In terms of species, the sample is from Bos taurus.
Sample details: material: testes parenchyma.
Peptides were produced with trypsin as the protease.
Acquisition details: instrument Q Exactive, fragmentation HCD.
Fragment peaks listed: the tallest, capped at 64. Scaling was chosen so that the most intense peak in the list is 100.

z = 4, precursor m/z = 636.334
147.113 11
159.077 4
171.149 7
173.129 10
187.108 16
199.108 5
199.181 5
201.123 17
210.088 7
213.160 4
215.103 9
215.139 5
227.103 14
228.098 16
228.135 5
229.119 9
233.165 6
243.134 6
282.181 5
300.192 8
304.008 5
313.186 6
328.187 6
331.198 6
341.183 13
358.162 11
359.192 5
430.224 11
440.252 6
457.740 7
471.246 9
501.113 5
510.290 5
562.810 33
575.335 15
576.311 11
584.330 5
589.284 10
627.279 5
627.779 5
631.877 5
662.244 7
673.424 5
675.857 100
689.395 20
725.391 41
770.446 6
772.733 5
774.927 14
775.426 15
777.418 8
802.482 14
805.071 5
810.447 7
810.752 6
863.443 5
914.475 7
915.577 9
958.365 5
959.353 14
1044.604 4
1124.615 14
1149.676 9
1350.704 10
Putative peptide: INEDIGHGDLSELPELHALTAGLK, probability 60% or something unlisted, probability 40%
Measured neutral mass: 2541.307 Da
Labelled peaks: 575.335 -> y11^2; 147.113 -> y1; 300.192 -> y3-NH3; 631.877 -> y12^2; 228.135 -> b2; 673.424 -> y7
Apparently also in the isolation window: DLELLIQTATR, 2+, precursor 636.86. Ions: 229.119 -> b2; 358.162 -> b3; 471.246 -> b4; 576.311 -> y5; 584.330 -> b5; 689.395 -> y6; 802.482 -> y7; 1044.604 -> y9